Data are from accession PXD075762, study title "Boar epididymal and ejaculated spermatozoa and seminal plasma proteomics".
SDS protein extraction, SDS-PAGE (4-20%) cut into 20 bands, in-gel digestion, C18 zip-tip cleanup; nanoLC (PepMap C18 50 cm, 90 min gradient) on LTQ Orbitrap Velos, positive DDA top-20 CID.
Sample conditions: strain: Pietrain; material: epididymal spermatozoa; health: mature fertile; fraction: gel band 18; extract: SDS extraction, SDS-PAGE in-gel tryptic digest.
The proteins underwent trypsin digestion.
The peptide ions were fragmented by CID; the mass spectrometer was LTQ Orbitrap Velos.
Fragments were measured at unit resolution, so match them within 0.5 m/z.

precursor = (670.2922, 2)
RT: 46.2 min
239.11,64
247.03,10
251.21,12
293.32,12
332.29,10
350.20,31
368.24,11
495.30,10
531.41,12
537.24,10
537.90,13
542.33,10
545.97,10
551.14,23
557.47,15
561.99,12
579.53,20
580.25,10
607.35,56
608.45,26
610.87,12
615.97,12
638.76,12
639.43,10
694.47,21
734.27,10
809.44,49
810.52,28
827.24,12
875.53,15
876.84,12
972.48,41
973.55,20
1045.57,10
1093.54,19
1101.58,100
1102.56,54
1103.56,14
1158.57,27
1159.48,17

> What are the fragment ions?
y2 = 239.11; b2 = 251.21; y3-H2O = 350.20; y3 = 368.24; y4 = 531.41; b6 = 607.35; b6 isotope = 608.45; b7 = 694.47; b8 = 809.44; b8 isotope = 810.52; b9 = 972.48; b9 isotope = 973.55; b10 = 1101.58; b10 isotope = 1102.56; b11 = 1158.57; b11 isotope = 1159.48

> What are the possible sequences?
- LHEGGLSDYEGY - very high, 99%

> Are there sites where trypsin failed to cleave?
None present.

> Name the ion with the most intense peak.
m/z 1101.58 is assigned as b10, that is, the first 10 residues (LHEGGLSDYE), charge 1+.

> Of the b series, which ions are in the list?
b2, b6, b7, b8, b9, b10 and b11.